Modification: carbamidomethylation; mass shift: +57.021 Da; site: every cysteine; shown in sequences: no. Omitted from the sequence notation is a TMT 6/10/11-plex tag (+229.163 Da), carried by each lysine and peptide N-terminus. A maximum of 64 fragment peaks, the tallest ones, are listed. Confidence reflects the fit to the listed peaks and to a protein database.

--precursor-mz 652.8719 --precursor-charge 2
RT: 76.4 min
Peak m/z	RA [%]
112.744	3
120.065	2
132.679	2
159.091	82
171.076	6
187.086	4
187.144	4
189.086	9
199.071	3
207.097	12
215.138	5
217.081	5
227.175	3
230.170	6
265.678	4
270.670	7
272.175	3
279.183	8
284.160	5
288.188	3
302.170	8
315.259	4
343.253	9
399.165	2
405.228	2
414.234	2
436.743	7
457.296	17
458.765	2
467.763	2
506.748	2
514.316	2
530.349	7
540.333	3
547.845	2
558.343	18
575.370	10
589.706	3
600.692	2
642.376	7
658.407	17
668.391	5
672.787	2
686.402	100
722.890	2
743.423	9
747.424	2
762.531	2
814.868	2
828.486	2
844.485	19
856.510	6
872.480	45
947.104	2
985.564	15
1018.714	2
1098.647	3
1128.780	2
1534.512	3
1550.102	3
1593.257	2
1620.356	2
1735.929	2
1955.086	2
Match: INTQWLLTS
Confidence in the match: confident, 99%
Elemental formula: C57[13C]4H98N13[15N]O17 | Calculated mass: 1303.7339 Da | Mass error: -3.6 ppm | Intensity explained: 73% | Precursor neutral mass: 1303.729 Da
Annotated peaks:
| m/z | ion |
|---|---|
| 159.091 | Imm-W |
| 187.144 | int LT-CO |
| 189.086 | y2-H2O |
| 207.097 | y2 |
| 215.138 | int LT |
| 227.175 | int LL |
| 230.170 | whole tag |
| 302.170 | y3-H2O |
| 315.259 | a1 |
| 343.253 | b1 |
| 457.296 | b2 |
| 530.349 | a3 |
| 540.333 | b3-H2O |
| 558.343 | b3 |
| 658.407 | a4 |
| 668.391 | b4-H2O |
| 686.402 | b4 |
| 844.485 | a5 |
| 872.480 | b5 |
| 985.564 | b6 |
| 1098.647 | b7 |

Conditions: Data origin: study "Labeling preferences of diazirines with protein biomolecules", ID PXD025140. The biological material was derived from Homo sapiens. The study evaluates how alkyl and aryl diazirine photoaffinity probes label amino acids, single proteins and the whole cell proteome. Neuroblastoma cells were treated with a panel of diazirine probes, irradiated, and labelled proteins were click-tagged with biotin, enriched and quantified by TMT multiplexing. Sample details: strain: SK-N-SH; material: cells; extract: streptavidin enrichment of probe-labelled proteins, tryptic peptides; fraction: fraction 4. Proteolysis: trypsin. Which instrument and fragmentation? Orbitrap Fusion and HCD.